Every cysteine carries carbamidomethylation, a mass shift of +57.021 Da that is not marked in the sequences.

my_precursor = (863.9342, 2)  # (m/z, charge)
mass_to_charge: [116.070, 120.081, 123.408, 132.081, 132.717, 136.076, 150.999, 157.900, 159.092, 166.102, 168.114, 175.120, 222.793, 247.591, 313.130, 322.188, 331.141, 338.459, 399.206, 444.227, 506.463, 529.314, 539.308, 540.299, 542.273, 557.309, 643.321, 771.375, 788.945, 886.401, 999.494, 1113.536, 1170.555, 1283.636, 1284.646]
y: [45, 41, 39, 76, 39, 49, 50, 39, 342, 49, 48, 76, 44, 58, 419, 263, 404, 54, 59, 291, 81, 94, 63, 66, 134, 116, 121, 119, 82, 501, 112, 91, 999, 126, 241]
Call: GSWLLGNIN[Deamidated]QTGYFR, strong, 90% / GSWLLGNINQ[Deamidated]TGYFR, very weak, 5%
Mods: deamidation on N9
Mass error: +3.7 ppm
Matched intensity: 79%
Protein match: Thyrotropin-releasing hormone-degrading ectoenzyme (TRHDE, Q9UKU6)
Protein positions: 721-735
Species: Homo sapiens
Ion assignments (top candidate): {"175.120": "y1 +R", "322.188": "y2 +F", "542.273": "y4 +GY", "643.321": "y5 +T", "771.375": "y6 +Q", "886.401": "y7 +N[Deamidated]", "999.494": "y8 +I", "1113.536": "y9 +N", "1170.555": "y10 +G", "1283.636": "y11 +L", "331.141": "b3 +GSW", "444.227": "b4 +L", "557.309": "b5 +L", "313.130": "b3-H2O", "529.314": "a5", "120.081": "imm F", "136.076": "imm Y", "159.092": "imm W"}

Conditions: This sample is of Homo sapiens origin. The peptides come from proteins digested with trypsin. MS2 fragmentation method: HCD.